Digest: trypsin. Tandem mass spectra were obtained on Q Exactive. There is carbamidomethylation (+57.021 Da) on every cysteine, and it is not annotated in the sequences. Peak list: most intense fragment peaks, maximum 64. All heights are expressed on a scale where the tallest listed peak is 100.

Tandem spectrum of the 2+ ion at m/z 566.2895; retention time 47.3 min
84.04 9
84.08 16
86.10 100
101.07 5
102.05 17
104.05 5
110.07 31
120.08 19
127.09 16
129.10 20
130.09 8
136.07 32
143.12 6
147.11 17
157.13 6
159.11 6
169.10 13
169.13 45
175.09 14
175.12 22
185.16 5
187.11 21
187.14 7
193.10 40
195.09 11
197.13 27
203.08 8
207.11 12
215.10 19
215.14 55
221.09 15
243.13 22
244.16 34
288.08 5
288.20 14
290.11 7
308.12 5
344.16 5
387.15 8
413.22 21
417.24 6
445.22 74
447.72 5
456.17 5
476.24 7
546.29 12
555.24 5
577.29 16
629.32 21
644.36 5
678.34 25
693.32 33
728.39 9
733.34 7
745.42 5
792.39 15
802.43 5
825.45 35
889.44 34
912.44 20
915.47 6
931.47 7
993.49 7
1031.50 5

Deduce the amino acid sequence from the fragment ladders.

Precursor m/z 566.2895 at 2+ works out to 1130.564 Da neutral mass.

Stepping through the y ions from the C-terminus, beginning from water plus a proton (19.018):
y1 175.12: +156.10 = R
y2 288.20: +113.08 = L/I
y3 417.24: +129.04 = E
y4 546.29: +129.05 = E
y5 693.32: +147.03 = M(+15.99)
y6 792.39: +99.07 = V
y7 889.44: +97.05 = P
MH+ exceeds the last y ion by 242.13, corresponding to a gap consistent with E + L/I, or K + N

Sequence with mass gaps: {242.13}PVM[+15.9949]EELR. L stands for leucine or isoleucine, which have the same mass.

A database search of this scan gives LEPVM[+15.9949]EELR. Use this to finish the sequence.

242.13 = LE (calculated 242.127)
Its calculated mass is 1130.564 Da, and the precursor gives 1130.564.

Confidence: very strong, 99%
Ions assigned:
imm. E-18: 84.04
imm. L/I: 86.10
imm. E: 102.05
imm. M: 104.05
y1: 175.12
a2: 215.14
b2: 243.13
y2: 288.20
int. PVM[+15.9949]: 344.16
y7-64^2: 413.22
y3: 417.24
y7^2: 445.22
y4: 546.29
y5-64: 629.32
y5: 693.32
y6-64: 728.39
y6: 792.39
y7-64: 825.45
y7: 889.44